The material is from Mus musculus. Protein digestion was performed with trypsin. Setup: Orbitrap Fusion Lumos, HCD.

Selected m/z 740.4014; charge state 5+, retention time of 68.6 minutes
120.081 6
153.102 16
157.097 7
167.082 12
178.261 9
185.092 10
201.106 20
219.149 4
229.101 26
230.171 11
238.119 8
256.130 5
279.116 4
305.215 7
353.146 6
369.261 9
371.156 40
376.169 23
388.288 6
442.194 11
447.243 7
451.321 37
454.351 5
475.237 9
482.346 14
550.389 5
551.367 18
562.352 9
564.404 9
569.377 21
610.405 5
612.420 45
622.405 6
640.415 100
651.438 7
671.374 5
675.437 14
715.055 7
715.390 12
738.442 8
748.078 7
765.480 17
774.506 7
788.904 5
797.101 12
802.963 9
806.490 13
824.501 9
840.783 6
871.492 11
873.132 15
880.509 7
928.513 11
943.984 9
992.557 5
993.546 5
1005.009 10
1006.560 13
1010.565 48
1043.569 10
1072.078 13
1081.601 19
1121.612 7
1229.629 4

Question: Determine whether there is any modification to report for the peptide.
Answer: Yes. The peptide carries the following: a TMTpro tag on K22 and a TMTpro tag on K28.

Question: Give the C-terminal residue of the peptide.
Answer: Lysine, K.

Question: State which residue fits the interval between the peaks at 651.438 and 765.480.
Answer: It works out to 114.042, which fits asparagine (N) (residue mass 114.043).

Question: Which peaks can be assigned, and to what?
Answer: 640.42 b6 | 1010.57 b10 | 612.42 a6 | 371.16 int(PSAD) | 451.32 y1 | 229.10 int(PM) | 376.17 int(PMF) | 569.38 b5 | 201.11 int(PM-CO) | 1081.60 b11 | 551.37 b5-H2O | 765.48 y4 | 873.13 y17 3+ | 482.35 b4 | 1072.08 y13 2+ | 1006.56 y12 2+ | 806.49 b8-H2O | 715.39 y13 3+ isotope | 797.10 y15 3+ | 167.08 int(PS-H2O) | 928.51 y10 2+ | 871.49 y9 2+ | 442.19 int(PSADA) | 185.09 int(PS) | 1043.57 y6 | 562.35 int(EK[TMTpro]) | 475.24 int(PMFV) | 824.50 b8 | 802.96 y8 2+ | 564.40 y2 | 369.26 b3 | 238.12 int(SAP-H2O) | 738.44 y7 2+ | 880.51 y5 | 715.06 y13 3+ | 1121.61 y14 2+ | 157.10 int(GV) | 748.08 y14 3+ | 305.22 whole tag | 651.44 y3 | 622.41 b6-H2O | 120.08 b2-NH3 2+ | 840.78 y16 3+ | 256.13 int(SAP) | 454.35 a4 | 671.37 y12 3+ | 992.56 b10-H2O | 993.55 b10-NH3 | 279.12 int(MF)

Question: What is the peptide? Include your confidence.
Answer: RVIISAPSADAPMFVMGVNHEK[TMTpro]YDNSLK[TMTpro]
Chance of being right: 99%

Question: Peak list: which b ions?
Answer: b3, b4, b5, b6, b8, b10 and b11.

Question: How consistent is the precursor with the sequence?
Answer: Theory gives m/z 740.3996; the error is then +2.4 ppm.